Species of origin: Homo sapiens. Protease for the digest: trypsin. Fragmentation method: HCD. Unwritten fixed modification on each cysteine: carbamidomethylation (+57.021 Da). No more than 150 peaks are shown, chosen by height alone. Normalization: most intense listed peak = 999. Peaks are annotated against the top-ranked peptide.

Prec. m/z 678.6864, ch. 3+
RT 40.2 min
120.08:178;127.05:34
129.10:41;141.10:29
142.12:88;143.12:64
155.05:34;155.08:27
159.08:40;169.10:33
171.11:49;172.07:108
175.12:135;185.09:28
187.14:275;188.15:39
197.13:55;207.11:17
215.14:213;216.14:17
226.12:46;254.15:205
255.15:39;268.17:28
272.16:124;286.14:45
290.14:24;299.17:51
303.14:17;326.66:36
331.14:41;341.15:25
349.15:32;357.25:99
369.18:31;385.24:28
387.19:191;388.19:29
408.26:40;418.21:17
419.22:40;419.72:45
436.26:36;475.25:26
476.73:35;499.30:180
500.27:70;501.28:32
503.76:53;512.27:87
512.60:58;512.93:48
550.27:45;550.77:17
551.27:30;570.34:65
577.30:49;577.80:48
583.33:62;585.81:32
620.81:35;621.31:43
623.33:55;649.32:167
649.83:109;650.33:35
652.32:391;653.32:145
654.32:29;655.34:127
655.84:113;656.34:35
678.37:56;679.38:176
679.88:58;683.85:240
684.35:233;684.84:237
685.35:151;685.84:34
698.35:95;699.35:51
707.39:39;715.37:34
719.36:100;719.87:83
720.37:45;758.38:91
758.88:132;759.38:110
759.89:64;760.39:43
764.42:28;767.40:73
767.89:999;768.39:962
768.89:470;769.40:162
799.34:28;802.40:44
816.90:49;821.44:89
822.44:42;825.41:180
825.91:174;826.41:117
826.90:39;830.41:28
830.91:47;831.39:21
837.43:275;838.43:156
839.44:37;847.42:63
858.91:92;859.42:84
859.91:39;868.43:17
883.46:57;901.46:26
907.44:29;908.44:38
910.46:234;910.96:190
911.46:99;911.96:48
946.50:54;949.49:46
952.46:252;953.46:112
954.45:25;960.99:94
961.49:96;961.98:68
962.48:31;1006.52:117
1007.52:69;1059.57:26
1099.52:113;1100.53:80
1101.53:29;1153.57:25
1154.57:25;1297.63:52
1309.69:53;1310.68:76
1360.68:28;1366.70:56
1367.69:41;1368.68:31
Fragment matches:
120.08 immonium F
141.10 internal PA-CO
143.12 internal GL-CO
155.08 internal GP
159.08 internal TG
169.10 internal PA
171.11 internal GL
175.12 y1
187.14 a2
188.15 a2 isotope
197.13 b2-H2O
215.14 b2
216.14 b2 isotope
226.12 internal PAG
254.15 b3-H2O
255.15 b3-H2O isotope
268.17 internal GPL
272.16 b3
286.14 internal GLD
290.14 y2
326.66 y5++
341.15 internal DPAG
357.25 a4
385.24 b4
387.19 internal TGLD
388.19 internal TGLD isotope
418.21 y3
419.22 y7++
436.26 internal PAGPL
476.73 y8++
500.27 b5
550.27 y9++
550.77 y9++ isotope
583.33 internal PAGPLF
652.32 y5
653.32 y5 isotope
654.32 y5 2nd isotope
655.34 y11++
683.85 y12++
684.35 y12++ isotope
719.36 y13++
719.87 y13++ isotope
720.37 y13++ 2nd isotope
758.88 y14-H2O++
759.38 y14-H2O++ isotope
759.89 y14-H2O++ 2nd isotope
760.39 y14-H2O++ 3rd isotope
767.89 y14++
768.39 y14++ isotope
768.89 y14++ 2nd isotope
769.40 y14++ 3rd isotope
816.90 y15-NH3++
825.41 y15++
825.91 y15++ isotope
826.41 y15++ 2nd isotope
837.43 y7
838.43 y7 isotope
839.44 y7 2nd isotope
901.46 y17-H2O++
910.46 y17++
910.96 y17++ isotope
911.46 y17++ 2nd isotope
911.96 y17++ 3rd isotope
952.46 y8
953.46 y8 isotope
960.99 y18++
961.49 y18++ isotope
961.98 y18++ 2nd isotope
962.48 y18++ 3rd isotope
1099.52 y9
1100.53 y9 isotope
1101.53 y9 2nd isotope
1366.70 y12
Rank 1: ITGLDPAGPLFN[+0.9840]GKPHQDR
How sure: 99%
Chemical formula: C90H140N26O28 | Backbone bonds with an ion: 15 of 18 | Protein match: Lipase member H (LIPH, Q8WWY8) | Location: 174-192 | Precursor neutral mass: 2033.037 Da | Order not shown by the fragments: P9-L10, G13-K14, P15-H16